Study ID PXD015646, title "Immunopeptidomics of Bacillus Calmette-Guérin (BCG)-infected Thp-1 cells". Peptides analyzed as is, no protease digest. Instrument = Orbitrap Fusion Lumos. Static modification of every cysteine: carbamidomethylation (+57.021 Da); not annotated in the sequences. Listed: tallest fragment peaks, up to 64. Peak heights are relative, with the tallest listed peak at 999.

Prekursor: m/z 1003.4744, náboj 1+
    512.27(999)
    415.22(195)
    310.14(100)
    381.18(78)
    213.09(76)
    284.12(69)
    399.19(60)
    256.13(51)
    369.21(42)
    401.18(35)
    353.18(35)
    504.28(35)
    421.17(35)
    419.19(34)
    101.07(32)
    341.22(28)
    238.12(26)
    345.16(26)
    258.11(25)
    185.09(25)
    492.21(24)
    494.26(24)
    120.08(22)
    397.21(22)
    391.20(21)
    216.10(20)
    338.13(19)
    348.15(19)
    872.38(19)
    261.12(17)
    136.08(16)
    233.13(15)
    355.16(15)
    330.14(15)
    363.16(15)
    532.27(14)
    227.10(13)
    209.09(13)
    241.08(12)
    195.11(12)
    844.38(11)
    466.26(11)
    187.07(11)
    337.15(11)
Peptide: FSQEPPDAL 99%
Mods: none; Elemental formula: C45H66N10O16; Monoisotopic mass: 1002.4658 Da; Precursor error: +1.3 ppm; Backbone bonds with an ion: 4 of 8; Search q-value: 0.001; Source protein: Sentrin-specific protease 6 (SENP6, Q9GZR1); Order not shown by the fragments: F1-Q3, P6-A8
Ion assignments:
101.07 → immonium Q
120.08 → immonium F
185.09 → PD-28 internal
187.07 → DA internal
195.11 → PP internal
209.09 → EP-18 internal
213.09 → PD internal
216.10 → SQ internal
227.10 → EP internal
258.11 → QE internal
284.12 → PDA internal
310.14 → PPD internal
337.15 → QEP-18 internal
355.16 → QEP internal
363.16 → b3
381.18 → PPDA internal
397.21 → y4-18
415.22 → y4
492.21 → b4
494.26 → y5-18
512.27 → y5
844.38 → a8
872.38 → b8